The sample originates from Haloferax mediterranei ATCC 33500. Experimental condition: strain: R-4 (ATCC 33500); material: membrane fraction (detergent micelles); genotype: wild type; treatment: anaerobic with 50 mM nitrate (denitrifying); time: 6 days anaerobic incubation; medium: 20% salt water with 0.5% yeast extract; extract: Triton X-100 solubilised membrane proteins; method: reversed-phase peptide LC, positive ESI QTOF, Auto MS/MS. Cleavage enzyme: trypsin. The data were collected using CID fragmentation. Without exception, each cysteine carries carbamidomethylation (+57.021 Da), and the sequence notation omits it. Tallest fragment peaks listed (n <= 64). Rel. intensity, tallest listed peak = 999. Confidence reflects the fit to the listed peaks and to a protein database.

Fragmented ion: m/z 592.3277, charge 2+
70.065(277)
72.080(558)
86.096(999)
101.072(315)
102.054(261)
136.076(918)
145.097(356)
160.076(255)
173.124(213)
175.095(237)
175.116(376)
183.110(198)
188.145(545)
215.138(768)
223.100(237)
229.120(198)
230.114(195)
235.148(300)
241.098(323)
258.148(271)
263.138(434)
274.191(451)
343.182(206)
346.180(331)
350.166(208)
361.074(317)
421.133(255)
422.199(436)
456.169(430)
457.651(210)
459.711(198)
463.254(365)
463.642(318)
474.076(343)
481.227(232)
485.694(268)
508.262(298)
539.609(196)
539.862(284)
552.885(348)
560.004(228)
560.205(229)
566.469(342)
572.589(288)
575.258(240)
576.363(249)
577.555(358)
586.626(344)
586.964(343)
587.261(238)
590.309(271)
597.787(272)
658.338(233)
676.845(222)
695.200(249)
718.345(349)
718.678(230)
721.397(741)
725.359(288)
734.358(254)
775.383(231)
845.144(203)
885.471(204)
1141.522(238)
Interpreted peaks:
| m/z | ion |
|---|---|
| 175.12 | y1+ |
| 721.40 | y7+ |
| 463.25 | b4+ |
| 183.11 | b2-H2O+ |
| 346.18 | b3-H2O+ |
| 72.08 | imm V |
| 86.10 | imm L/I |
| 136.08 | imm Y |
Putative peptide: LSYVGGVYLGR (prob. 60%)
Measured neutral mass: 1182.641 Da